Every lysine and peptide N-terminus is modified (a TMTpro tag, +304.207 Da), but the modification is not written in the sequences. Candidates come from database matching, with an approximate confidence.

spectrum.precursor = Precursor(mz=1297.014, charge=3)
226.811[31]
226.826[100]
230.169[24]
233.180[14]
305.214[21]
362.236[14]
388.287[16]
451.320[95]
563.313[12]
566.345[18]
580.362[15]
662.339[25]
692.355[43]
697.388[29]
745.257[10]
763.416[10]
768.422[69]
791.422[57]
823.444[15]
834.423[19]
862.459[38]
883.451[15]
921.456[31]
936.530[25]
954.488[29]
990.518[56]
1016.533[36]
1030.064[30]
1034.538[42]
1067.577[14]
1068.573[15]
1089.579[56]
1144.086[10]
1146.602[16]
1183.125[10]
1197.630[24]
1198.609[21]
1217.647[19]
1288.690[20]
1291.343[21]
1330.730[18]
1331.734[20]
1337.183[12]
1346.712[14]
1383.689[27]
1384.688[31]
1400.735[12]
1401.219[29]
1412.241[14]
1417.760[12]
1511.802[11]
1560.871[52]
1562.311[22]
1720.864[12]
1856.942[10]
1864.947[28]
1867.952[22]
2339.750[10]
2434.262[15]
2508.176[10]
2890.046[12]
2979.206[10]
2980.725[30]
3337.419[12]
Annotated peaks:
  451.320 y1
  566.345 y2
  697.388 y3
  768.422 y4
  883.451 y5
  954.488 y6
  1067.577 y7
  1198.609 y8
  1383.689 y10
  1144.086 y15^2
  1400.735 y21^2
  1720.864 y27^2
  362.236 b1
  563.313 b3
  692.355 b4
  791.422 b5
  862.459 b6
  990.518 b7
  1089.579 b8
  1146.602 b9
  1217.647 b10
  1330.730 b11
  1417.760 b12
  1291.343 p-NH3^3
  305.214 whole tag
  1068.573 y7 iso1
  1331.734 b11 iso1
  1384.688 y10 iso1
Rank 1: GSNEVAQVGAISANNDKEIGQMLADAMDK [0.99]
Modified residues: only the fixed ones | Molecular formula: C145[13C]21H277N39[15N]6O56S2 | Backbone bonds with an ion: 22 of 28 | Taxon: Bdellovibrio bacteriovorus | Observed mass: 3888.020 Da | Residues whose order the peaks leave open: A13-N14, N15-I19, G20-Q21
Likely co-fragmented peptide: NAGDTASIPTIEAILNEEK, charge 2, m/z 1297.71; its peaks: y2 580.362, b4 662.339, y4 823.444, b6 834.423, b7 921.456, y5 936.530, b8 1034.538, y11 1560.871

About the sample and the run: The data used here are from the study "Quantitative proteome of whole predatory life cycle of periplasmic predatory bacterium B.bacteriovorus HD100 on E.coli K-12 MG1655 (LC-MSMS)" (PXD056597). Material from Bdellovibrio bacteriovorus HD100 was analysed. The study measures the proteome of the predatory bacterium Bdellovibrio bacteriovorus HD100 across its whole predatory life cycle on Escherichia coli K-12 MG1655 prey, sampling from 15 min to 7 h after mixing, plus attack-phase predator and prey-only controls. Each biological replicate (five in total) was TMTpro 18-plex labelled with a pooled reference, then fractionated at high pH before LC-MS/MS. Conditions of this sample: strain: HD100 and K-12 MG1655; material: cell pellet; genotype: wild type; medium: Ca/HEPES buffer. The protease used was trypsin. What were the spectra measured on? Orbitrap Fusion Lumos.